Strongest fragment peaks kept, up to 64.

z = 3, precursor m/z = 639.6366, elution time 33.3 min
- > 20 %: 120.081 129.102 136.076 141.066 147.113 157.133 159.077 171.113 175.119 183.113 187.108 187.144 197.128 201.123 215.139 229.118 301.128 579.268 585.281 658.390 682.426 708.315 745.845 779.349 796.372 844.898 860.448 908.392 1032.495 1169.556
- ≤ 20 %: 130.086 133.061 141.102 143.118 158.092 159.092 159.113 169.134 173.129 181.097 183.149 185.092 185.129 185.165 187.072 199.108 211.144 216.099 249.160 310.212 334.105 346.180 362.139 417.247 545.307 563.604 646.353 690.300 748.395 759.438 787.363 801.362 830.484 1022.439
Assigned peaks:
y1	175.119
y3	417.247
y4	545.307
y5	658.390
y7	860.448
y9	1032.495
y10	1169.556
y13²⁺	745.845
y14²⁺	796.372
y15²⁺	844.898
y15³⁺	563.604
b2	229.118
y1-NH3	158.092
y14-H2O²⁺	787.363
a2	201.123
immonium Y	136.076
Possible peptides:
1) IDPTGTYHGDSDLQLER (0.98)
Molecular formula: C81H125N23O31
Monoisotopic mass: 1915.8912 Da
Mass error: -1.7 ppm
Bonds covered: 10 of 16
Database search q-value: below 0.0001
Precursor neutral mass: 1915.888 Da
Order taken from the database: I1-D2, G5-Y7, G9-D10, S11-D12, L15-E16

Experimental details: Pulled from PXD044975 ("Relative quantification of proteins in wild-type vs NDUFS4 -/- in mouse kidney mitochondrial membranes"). The sample was taken from Mus musculus. Sample conditions: material: kidney mitochondrial membranes; genotype: wild type; health: healthy; time: age 4-5 weeks. The protein sample was treated with trypsin for digestion. Instrument: Q Exactive HF, HCD.